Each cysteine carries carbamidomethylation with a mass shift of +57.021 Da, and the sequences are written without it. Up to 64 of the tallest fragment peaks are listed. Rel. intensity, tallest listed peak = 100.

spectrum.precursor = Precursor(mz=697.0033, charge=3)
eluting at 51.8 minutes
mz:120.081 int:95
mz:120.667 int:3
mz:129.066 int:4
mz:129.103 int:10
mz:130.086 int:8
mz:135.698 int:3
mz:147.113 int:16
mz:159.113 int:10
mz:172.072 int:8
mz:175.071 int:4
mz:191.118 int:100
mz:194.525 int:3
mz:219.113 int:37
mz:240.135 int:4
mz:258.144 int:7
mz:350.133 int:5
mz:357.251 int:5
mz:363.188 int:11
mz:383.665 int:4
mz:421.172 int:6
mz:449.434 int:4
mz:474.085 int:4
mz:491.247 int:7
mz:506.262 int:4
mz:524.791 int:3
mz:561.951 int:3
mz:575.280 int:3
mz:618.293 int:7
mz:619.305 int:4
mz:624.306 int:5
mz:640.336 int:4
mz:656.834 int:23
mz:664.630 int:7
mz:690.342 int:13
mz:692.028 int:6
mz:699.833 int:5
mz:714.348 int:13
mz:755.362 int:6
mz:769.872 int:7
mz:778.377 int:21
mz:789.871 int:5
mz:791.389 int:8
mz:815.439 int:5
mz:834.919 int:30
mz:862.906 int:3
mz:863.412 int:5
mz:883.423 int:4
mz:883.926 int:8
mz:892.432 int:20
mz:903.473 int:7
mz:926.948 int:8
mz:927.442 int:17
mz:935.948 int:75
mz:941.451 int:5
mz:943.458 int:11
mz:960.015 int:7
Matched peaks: a2 at 191.118, F immonium at 120.081, y16(2+) at 935.948, b2 at 219.113, y14(2+) at 834.919, y11(2+) at 656.834, y13(2+) at 778.377, y15(2+) at 892.432, y16-17(2+) at 927.442, y1 at 147.113, y12(2+) at 714.348, y6 at 690.342, y3 at 363.188, y1-18 at 129.103, y16-18(2+) at 926.948, y1-17 at 130.086, y15-17(2+) at 883.926, y7 at 791.389, y4 at 491.247, y2-18 at 258.144, b4 at 421.172, internal FSD at 350.133, y16(3+) at 624.306, y5 at 619.305, y15-18(2+) at 883.423
Rank 1: AFSDIQDLRDHTAQQSEK
ID confidence: confident
Elemental formula: C87H137N27O33; Explained intensity: 77%; Cleavages seen: 12 of 17; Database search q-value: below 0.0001; Protein match: Gastrula zinc finger protein xFG20-1-like isoform X2 (LOC113505463, A0A7E5WUL1); Position in protein: 222-239; Species: Trichoplusia ni; Neutral mass: 2087.988 Da; Order not shown by the fragments: A1-F2, L8-H11, S16-E17

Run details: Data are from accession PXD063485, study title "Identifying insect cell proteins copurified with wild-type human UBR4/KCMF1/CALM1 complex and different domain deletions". Material from Trichoplusia ni was analysed. Sample details: strain: High Five cells; material: purified recombinant human UBR4/KCMF1/CALM1 complex with copurified insect proteins; extract: HisTrap affinity and size-exclusion purification. Proteins were proteolysed with trypsin. Instrument: Orbitrap Exploris 480, HCD.